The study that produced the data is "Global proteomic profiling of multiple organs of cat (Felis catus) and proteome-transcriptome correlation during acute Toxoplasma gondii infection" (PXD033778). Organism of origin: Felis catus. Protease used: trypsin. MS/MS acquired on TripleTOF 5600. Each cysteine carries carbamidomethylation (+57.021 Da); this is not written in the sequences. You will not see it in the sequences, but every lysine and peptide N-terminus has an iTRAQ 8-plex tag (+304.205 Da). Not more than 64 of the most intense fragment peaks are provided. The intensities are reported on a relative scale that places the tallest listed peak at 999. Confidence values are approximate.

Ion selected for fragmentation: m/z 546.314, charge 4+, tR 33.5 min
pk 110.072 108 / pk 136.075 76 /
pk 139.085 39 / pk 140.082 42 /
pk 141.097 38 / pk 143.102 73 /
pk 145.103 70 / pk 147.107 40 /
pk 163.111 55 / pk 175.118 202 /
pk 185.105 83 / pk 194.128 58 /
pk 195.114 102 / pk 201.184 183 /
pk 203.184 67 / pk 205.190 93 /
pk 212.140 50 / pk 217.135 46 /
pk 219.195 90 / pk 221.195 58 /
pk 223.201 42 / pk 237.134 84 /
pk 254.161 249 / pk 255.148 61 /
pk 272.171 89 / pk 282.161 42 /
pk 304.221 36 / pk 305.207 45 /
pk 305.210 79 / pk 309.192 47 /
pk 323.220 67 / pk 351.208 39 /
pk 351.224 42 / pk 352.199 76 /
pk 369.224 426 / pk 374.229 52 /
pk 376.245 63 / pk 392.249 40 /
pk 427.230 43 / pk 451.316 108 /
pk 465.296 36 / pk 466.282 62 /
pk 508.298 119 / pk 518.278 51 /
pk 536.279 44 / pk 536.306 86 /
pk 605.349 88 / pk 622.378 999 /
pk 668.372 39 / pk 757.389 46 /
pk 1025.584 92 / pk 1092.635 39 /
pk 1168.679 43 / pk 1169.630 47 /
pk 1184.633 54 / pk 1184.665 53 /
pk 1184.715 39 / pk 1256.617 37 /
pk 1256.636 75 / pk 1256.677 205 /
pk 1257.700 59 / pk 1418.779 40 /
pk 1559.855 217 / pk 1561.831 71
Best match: SGSPFLSIVRPDPRPPR (high)
PTMs: only the fixed ones; Molecular formula: C91[13C]7H160N29[15N]O26; Calculated monoisotopic mass: 2181.2325 Da; Bonds covered: 6 of 16; Source protein: C4a anaphylatoxin (A0ABI7YU38); Position in protein: 571-587; Species: Felis catus; Residues whose order the peaks leave open: G2-S3, P4-D12, P13-R14
Explained peaks: 175.118 y1 | 254.161 y2-H2O | 255.148 y2-NH3 | 272.171 y2 | 352.199 y3-NH3 | 369.224 y3 | 392.249 b1 | 508.298 a3 | 518.278 b3-H2O | 536.306 b3 | 605.349 b14³⁺ | 622.378 y5 | 1184.715 y10-H2O